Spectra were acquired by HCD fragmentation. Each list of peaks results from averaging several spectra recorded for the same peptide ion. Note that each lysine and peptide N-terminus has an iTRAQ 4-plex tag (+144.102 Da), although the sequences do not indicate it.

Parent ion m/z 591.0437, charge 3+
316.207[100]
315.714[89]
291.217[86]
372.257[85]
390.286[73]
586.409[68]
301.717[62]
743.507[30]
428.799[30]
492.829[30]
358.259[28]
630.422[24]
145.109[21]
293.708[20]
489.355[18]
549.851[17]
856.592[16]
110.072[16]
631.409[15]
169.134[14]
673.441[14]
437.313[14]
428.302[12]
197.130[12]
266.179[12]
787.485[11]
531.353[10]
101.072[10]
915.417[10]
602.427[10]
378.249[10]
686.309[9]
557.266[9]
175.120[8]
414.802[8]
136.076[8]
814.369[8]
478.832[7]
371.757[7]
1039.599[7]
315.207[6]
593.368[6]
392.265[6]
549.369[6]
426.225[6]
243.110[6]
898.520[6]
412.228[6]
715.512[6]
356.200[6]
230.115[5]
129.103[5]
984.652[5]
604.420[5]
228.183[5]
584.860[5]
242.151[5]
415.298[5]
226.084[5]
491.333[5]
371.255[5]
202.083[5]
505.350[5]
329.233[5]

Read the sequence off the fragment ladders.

The precursor m/z of 591.0437 at charge 3+ translates to a neutral mass of 1770.109 Da.

y series from the C-terminal end, starting value H2O + H+ (19.018):
y1 291.217: +272.199 = K(+144.10)
y2 390.286: +99.069 = V
y3 489.355: +99.069 = V
y4 586.409: +97.054 = P
y5 673.441: +87.032 = S
y6 787.485: +114.044 = N
The last y ion falls 983.63 short of MH+, which corresponds to residues left unassigned

The b ions, taken from the N-terminus, build up from a proton (1.007):
b2 531.353: +530.346 = possibly K(+144.10) + N, after taking off the terminal +144.10
b3 630.422: +99.069 = V
b4 743.507: +113.085 = L/I
b5 856.592: +113.085 = L/I
b6 984.652: +128.060 = Q

From these steps alone: (530.346 Da)VLLQNSPVVK. I and L are not distinguished.

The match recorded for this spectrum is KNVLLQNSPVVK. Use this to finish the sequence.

- [iTRAQ4plex]-K[iTRAQ4plex]N: calculated 530.342, observed 530.346
The whole peptide comes to 1770.109 Da, against 1770.109 measured.

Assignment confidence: 99%
Explained peaks: 101.07 -> immonium Q | 145.11 -> tag ion | 169.13 -> int PV-CO | 197.13 -> int PV | 202.08 -> int NS | 242.15 -> int LQ | 243.11 -> int QN | 266.18 -> b2++ | 291.22 -> y1 | 293.71 -> y4++ | 315.71 -> b3++ | 356.20 -> int LQN | 372.26 -> b4++ | 390.29 -> y2 | 428.80 -> b5++ | 489.36 -> y3 | 492.83 -> b6++ | 531.35 -> b2 | 549.85 -> b7++ | 586.41 -> y4 | 593.37 -> b8++ | 602.43 -> a3 | 630.42 -> b3 | 673.44 -> y5 | 715.51 -> a4 | 743.51 -> b4 | 787.49 -> y6 | 856.59 -> b5 | 898.52 -> y7-NH3 | 984.65 -> b6